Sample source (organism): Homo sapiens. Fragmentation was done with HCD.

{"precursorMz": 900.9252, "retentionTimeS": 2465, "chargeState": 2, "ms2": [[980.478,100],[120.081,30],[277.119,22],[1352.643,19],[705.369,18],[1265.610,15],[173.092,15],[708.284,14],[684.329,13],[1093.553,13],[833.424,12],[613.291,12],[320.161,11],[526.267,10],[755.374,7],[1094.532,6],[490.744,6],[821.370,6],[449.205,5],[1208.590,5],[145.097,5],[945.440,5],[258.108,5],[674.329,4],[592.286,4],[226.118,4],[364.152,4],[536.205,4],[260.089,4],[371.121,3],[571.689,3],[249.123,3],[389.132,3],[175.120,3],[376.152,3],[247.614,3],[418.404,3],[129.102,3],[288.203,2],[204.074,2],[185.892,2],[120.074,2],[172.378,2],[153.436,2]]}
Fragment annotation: 526.267 y4 | 613.291 y5 | 684.329 y6 | 755.374 y7 | 980.478 y9 | 490.744 y9^2 | 1093.553 y10 | 1208.590 y11 | 1265.610 y12 | 1352.643 y13 | 173.092 b2 | 320.161 b3 | 449.205 b4 | 708.284 b7 | 821.370 b8 | 258.108 y2-H2O | 145.097 a2 | 226.118 internal PQ | 249.123 internal FE-CO | 260.089 internal SGD | 277.119 internal FE | 364.152 internal FES | 389.132 internal ESGD | 592.286 internal PQAASH | 120.081 imm(F)
Candidate: TAFESGDLPQAASHLQE, probability 99%
Modifications: none
Formula: C77H117N21O29
Calculated mass: 1799.8326 Da
Bond coverage: 11 of 16
Protein match: Interferon-inducible GTPase 5 (IRGC, Q6NXR0)
Species: Homo sapiens
Measured neutral mass: 1799.836 Da